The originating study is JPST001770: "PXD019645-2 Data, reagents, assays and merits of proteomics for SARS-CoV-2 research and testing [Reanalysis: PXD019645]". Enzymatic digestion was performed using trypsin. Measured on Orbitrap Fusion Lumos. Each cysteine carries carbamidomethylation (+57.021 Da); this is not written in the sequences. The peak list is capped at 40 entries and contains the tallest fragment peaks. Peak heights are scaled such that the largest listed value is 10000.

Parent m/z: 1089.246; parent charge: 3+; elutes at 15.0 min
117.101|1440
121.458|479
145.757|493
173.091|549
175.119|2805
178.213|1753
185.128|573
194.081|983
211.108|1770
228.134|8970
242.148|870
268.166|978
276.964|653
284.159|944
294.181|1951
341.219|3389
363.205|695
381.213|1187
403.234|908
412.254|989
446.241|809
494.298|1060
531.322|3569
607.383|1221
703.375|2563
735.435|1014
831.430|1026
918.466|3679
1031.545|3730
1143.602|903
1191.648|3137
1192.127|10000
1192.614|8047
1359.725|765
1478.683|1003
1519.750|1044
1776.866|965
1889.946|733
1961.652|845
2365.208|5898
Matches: {"VQLATSIGNPPVSLLQQCTNILSQGDKIDR": "very likely"}
Formula: C139H237N41O47S
Monoisotopic mass: 3264.7136 Da
Share of listed intensity explained: 59%
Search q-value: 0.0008
Precursor neutral mass: 3264.716 Da
Order not shown by the fragments: V1-Q2, T5-Q17, T19-I21, G25-D26, I28-D29
Peak assignments:
173.091  int(AT)
175.119  y(1)
185.128  int(LA)
211.108  b(2)-NH3
228.134  b(2)
242.148  int(QL)
284.159  int(PVS)
294.181  int(PPV)
341.219  b(3)
381.213  int(PPVS)
403.234  y(3)
412.254  b(4)
494.298  int(PPVSL)
531.322  y(4)
607.383  int(PPVSLL)
703.375  y(6)
831.430  y(7)
918.466  y(8)
1031.545  y(9)
1359.725  y(12)
1519.750  y(13)
2365.208  y(21)-NH3